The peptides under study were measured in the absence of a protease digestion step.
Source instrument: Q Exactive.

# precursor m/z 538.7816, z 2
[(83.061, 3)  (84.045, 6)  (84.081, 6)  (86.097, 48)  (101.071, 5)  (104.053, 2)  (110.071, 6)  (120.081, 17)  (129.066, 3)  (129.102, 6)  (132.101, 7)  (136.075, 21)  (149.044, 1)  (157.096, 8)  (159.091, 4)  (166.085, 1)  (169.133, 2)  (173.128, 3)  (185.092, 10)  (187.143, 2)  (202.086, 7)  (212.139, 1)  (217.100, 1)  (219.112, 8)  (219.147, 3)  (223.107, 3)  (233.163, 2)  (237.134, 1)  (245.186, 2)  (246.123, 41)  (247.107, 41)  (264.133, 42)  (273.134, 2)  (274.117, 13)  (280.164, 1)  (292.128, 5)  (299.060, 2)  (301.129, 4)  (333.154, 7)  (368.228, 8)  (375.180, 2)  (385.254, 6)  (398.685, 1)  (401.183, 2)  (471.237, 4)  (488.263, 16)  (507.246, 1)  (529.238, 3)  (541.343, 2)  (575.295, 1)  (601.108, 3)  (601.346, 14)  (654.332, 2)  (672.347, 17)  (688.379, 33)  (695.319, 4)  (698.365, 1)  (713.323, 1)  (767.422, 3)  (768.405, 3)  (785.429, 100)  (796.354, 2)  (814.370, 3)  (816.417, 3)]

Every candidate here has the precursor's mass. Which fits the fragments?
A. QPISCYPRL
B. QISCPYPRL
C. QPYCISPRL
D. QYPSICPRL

QYPSICPRL (D). Totals of matched b and y ions: 3 for A, 3 for B, 3 for C and 7 for D.

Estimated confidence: 99%
Fragment matches: 84.045 imm. Q-NH3, 86.097 imm. L/I, 101.071 a1, 132.101 y1, 136.075 imm. Y, 157.096 internal PS-CO, 185.092 internal PS, 217.100 internal IC, 264.133 a2, 274.117 b2-H2O, 292.128 b2, 368.228 y3-NH3, 385.254 y3, 401.183 internal PSIC, 471.237 y4-NH3, 488.263 y4, 601.346 y5, 654.332 internal PSICPR, 688.379 y6, 767.422 y7-H2O, 768.405 y7-NH3, 785.429 y7